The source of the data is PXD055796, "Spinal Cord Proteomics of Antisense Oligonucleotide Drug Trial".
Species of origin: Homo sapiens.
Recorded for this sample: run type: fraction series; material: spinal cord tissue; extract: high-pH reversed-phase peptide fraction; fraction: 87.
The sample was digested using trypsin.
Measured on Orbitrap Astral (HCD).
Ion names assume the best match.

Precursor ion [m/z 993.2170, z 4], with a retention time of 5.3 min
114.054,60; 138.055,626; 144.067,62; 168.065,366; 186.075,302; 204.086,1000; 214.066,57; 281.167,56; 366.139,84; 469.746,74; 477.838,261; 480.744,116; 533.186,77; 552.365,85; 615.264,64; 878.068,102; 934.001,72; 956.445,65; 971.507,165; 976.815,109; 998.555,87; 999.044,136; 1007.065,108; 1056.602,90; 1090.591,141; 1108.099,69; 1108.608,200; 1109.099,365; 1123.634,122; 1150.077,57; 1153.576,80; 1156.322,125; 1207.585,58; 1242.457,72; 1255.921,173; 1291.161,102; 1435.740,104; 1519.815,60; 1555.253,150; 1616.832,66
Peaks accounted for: nothing assigned
Sequence: no confident match
Neutral mass: 3968.839 Da